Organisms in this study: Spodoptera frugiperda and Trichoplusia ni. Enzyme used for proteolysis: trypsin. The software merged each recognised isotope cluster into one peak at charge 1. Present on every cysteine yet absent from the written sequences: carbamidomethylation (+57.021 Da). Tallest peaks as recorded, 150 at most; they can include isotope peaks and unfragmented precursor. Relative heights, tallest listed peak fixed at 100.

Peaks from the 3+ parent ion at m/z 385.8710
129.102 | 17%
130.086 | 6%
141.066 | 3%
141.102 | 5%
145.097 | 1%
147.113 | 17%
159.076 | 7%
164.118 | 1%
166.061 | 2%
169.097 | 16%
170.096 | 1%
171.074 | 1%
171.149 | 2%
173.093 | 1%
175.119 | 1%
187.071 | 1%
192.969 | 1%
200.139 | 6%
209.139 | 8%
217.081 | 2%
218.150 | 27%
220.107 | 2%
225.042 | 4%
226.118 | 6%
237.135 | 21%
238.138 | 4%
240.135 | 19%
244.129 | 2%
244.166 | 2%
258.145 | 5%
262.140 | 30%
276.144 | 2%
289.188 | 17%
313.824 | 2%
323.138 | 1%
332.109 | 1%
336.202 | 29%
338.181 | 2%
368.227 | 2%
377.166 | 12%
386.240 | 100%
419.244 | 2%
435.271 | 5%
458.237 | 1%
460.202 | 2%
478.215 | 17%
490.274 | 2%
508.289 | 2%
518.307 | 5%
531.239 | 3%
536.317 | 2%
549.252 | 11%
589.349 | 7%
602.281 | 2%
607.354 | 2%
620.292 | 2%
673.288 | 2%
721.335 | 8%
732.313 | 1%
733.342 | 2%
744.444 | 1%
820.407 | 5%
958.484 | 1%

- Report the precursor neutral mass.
  It comes to 1154.591 Da, via (m/z − 1.00728) × 3.

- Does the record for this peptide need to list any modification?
  No, nothing to report.

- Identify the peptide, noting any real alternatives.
  VVHVTAATDDK, secure, 98%

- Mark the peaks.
  129.102 -> y1-H2O, 130.086 -> y1-NH3, 145.097 -> int. TA-CO, 147.113 -> y1, 171.149 -> a2, 173.093 -> int. TA, 209.139 -> int. VH-CO, 217.081 -> int. TD, 237.135 -> int. VH, 238.138 -> int. VH+i, 244.129 -> y2-H2O, 262.140 -> y2, 332.109 -> int. TDD, 336.202 -> b3, 338.181 -> int. HVT, 377.166 -> y3, 435.271 -> b4, 460.202 -> y4-H2O, 478.215 -> y4, 518.307 -> b5-H2O, 531.239 -> y5-H2O, 536.317 -> b5, 549.252 -> y5, 589.349 -> b6-H2O, 602.281 -> y6-H2O, 607.354 -> b6, 620.292 -> y6, 721.335 -> y7, 820.407 -> y8

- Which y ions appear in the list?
  y1, y2, y3, y4, y5, y6, y7 and y8.

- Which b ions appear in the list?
  b3, b4, b5 and b6.

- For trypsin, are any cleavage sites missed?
  The peptide contains none.

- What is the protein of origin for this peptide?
  Transcription factor BTF3 (LOC118270365, A0A2H1W368, Spodoptera frugiperda), residues 27 to 37; number of other genes with the same peptide: 1.